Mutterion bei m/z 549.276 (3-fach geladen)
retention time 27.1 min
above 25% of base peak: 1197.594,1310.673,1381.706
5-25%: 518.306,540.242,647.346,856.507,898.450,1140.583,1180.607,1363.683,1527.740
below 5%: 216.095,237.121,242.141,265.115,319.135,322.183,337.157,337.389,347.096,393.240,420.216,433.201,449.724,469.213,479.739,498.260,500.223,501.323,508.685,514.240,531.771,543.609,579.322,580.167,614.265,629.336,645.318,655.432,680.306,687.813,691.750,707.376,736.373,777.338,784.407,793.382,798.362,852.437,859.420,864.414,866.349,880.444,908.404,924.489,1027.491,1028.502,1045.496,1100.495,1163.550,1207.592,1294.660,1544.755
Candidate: TYAIGLENHEPVFR
Confidence: high, 99%
Modified residues: none | Theoretical neutral mass: 1644.8260 Da | Cleavages seen: 12 of 13 | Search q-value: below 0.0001 | Protein's organism: Periconia digitata | Precursor neutral mass: 1644.806 Da
Assigned peaks: 237.121 a2, 265.115 b2, 322.183 y2, 449.724 y7 2+, 514.240 y8 2+, 518.306 y4, 543.609 prec-NH3 3+, 629.336 y5-H2O, 647.346 y5, 736.373 b13 2+, 784.407 y6, 880.444 y7-H2O, 898.450 y7, 1027.491 y8, 1140.583 y9, 1197.594 y10, 1207.592 b11-H2O, 1310.673 y11, 1363.683 y12-H2O, 1381.706 y12, 1527.740 y13-NH3, 1544.755 y13

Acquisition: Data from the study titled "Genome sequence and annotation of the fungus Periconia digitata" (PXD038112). The sample derives from Periconia digitata. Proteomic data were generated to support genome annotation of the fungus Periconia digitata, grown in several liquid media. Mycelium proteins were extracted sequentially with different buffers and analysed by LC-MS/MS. Conditions of this sample: strain: Y3 (CNCM I-4278); material: mycelium. The protease here was trypsin. Measurements were performed with timsTOF Pro as the instrument.